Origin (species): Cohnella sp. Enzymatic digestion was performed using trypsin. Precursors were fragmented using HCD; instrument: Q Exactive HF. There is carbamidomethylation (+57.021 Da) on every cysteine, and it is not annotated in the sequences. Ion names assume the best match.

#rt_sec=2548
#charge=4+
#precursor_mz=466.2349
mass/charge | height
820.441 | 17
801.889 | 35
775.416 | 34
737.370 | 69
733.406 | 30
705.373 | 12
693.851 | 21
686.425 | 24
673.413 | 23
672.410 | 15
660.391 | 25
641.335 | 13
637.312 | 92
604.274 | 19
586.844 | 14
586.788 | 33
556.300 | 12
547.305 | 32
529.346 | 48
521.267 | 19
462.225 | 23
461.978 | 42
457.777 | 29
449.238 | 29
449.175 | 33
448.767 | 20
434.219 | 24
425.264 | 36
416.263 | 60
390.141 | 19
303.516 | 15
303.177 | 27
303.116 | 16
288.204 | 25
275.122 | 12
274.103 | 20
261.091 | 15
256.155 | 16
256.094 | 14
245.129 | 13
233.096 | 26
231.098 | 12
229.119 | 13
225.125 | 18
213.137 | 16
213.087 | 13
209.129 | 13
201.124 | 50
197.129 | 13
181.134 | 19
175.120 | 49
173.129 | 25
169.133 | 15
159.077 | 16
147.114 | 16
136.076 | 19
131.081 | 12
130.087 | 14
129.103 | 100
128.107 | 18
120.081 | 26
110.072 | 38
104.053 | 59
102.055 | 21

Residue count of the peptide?
Number of residues: 15.

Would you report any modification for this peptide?
No, nothing to report.

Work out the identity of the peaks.
y1 +R = 175.120, y2 +L = 288.204, y3 +H = 425.264, y3++ = 213.137, y4 +M = 556.300, y8++ = 521.267, y9++ +M = 586.788, y10++ +T = 637.312, y11++ +L = 693.851, y12++ +S = 737.370, y13++ +E = 801.889, b10++ = 604.274, prec-NH3++++ = 461.978, imm(E) = 102.055, imm(M) = 104.053, imm(H) = 110.072, prec-NH3++++ isotope = 462.225

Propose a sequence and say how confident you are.
KMESLTMDRDVMHLR (confidence 0.99)

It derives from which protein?
Argininosuccinate synthase (argG, A0ABT6TX54, Cohnella hashimotonis), residues 295 to 309.

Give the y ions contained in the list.
y1, y2, y3, y4, y8, y9, y10, y11, y12 and y13.